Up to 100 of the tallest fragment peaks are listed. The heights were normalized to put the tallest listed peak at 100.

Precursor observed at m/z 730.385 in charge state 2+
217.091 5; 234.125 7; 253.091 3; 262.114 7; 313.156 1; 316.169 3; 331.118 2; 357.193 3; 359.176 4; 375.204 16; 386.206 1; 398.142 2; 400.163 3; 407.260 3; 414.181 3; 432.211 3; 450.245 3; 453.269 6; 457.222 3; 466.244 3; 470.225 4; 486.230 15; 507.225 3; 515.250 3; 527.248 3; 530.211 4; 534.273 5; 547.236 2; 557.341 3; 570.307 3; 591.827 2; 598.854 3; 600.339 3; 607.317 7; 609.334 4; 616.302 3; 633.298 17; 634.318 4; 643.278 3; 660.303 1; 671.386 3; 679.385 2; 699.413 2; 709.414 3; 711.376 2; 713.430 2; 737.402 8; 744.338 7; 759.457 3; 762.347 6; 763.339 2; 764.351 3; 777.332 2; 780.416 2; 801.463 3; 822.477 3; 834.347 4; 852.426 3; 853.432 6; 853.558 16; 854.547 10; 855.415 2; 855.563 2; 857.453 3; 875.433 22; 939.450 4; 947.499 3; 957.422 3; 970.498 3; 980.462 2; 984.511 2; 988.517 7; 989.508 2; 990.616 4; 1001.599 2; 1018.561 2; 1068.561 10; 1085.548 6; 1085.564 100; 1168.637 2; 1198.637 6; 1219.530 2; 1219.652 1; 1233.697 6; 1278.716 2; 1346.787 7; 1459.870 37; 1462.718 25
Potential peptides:
1) NFIPLLEFHDSK - high
Molecular formula: C69H102N16O19; Monoisotopic mass: 1458.7507 Da; Backbone bonds with an ion: 7 of 11; Protein match: Nesprin-2 (Syne2, Q6ZWQ0); Protein positions: 479-490; Species: Mus musculus; Observed mass: 1458.755 Da
Identified fragments: 1085.564 is y9 | 875.433 is y7 | 633.298 is y5 | 375.204 is b3 | 486.230 is y4 | 737.402 is internal-PLLEFH | 744.338 is y6-H2O | 988.517 is y8 | 234.125 is a2 | 262.114 is b2 | 762.347 is y6 | 1198.637 is y10 | 453.269 is internal-PLLE | 534.273 is y9-H2O^2+ | 600.339 is internal-PLLEF | 414.181 is internal-EFH | 970.498 is y8-H2O | 357.193 is b3-H2O | 400.163 is internal-FHD

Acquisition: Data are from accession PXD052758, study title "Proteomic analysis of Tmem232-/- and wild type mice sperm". Species sampled: Mus musculus. Sample details: material: sperm from caudal epididymis; time: 8 weeks old; multiplexed genotypes: Tmem232 knockout and wild type. Proteins were digested with trypsin. Instrument used: timsTOF Pro. Processing: isotope clusters collapsed and converted to charge 1; other peaks left as measured.